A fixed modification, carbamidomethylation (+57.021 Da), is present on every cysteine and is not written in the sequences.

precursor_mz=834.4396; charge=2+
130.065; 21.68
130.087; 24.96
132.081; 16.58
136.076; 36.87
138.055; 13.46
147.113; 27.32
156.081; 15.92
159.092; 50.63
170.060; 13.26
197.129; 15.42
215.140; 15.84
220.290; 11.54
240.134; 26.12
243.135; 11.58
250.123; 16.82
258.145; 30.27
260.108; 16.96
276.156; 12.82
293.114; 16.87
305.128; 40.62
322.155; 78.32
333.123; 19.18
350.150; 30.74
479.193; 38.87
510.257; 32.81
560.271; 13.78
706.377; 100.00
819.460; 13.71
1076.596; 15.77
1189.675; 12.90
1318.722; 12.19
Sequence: WYEIEKIPVSFEK
Confidence: high, 99%
Other contenders: none
Molecular formula: C81H118N16O22
Error: +2.4 ppm
Matched intensity: 74%
Cleavages seen: 8 of 12
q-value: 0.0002
Peak assignments: 147.11 -> y1 | 276.16 -> y2 | 510.26 -> y4 | 706.38 -> y6 | 819.46 -> y7 | 1076.60 -> y9 | 1189.68 -> y10 | 1318.72 -> y11 | 350.15 -> b2 | 479.19 -> b3 | 130.09 -> y1-NH3 | 258.15 -> y2-H2O | 322.16 -> a2 | 197.13 -> internal PV | 215.14 -> internal EI-CO | 243.14 -> internal EI | 293.11 -> internal YE | 560.27 -> internal PVSFE | 136.08 -> immonium Y | 159.09 -> immonium W

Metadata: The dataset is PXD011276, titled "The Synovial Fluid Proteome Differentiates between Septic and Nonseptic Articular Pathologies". The sample was taken from Equus caballus. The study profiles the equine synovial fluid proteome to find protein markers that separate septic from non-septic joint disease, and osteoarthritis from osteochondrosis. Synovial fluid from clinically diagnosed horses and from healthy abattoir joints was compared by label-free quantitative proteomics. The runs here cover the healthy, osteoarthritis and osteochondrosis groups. The protease used was trypsin. Which instrument? Q Exactive.